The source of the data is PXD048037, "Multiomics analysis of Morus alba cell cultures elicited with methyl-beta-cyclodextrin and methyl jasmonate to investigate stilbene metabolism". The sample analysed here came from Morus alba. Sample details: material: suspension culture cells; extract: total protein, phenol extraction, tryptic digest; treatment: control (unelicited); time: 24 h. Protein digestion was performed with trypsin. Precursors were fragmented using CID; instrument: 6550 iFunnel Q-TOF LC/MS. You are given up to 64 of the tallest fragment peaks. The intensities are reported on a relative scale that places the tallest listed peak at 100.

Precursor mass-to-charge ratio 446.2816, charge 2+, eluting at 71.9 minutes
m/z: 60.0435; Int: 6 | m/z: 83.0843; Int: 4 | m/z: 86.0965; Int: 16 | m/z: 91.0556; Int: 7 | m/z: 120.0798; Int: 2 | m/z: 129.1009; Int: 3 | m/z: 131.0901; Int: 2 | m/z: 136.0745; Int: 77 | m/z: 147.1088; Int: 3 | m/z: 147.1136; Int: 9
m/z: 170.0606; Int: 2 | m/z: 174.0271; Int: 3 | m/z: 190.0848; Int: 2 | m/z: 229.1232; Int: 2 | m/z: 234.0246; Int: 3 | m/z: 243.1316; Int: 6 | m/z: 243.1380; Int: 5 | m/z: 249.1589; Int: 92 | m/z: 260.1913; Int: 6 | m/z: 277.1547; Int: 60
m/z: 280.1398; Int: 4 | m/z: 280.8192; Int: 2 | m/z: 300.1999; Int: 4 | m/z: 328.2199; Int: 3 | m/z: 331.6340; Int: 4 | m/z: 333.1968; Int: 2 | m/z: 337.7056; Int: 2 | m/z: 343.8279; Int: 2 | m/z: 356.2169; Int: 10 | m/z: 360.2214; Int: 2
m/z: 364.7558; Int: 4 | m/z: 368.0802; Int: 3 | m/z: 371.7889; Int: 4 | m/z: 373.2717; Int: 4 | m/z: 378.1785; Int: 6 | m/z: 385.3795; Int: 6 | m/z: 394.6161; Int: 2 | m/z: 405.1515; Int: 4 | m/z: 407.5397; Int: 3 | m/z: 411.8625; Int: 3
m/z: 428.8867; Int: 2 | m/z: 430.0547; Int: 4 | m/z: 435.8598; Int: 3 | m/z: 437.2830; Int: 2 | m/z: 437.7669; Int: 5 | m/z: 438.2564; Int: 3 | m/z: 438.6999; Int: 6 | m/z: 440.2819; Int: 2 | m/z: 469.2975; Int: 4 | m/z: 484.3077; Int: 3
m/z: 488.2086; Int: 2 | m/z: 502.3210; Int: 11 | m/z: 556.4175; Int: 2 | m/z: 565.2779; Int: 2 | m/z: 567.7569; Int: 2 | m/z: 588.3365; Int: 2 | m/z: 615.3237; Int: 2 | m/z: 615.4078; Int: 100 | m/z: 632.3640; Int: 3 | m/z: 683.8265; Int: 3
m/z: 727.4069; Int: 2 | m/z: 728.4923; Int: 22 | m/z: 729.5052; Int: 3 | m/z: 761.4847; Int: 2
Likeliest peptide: YLLELLK
Confidence: strong, 95%
PTMs: none | Formula: C44H74N8O11 | Precursor error: +1.1 ppm | Matched intensity: 74% | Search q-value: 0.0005 | Residues the ladder does not order: E4-L5
Identified fragments: 615.4078 is y5; 249.1589 is a2; 136.0745 is imm Y; 277.1547 is b2; 728.4923 is y6; 86.0965 is imm L/I; 502.3210 is y4; 356.2169 is int(LLE); 147.1136 is y1; 243.1316 is int(LE); 437.7669 is precursor-NH3^2; 364.7558 is y6^2; 129.1009 is y1-H2O; 632.3640 is b5; 484.3077 is y4-H2O; 437.2830 is precursor-H2O^2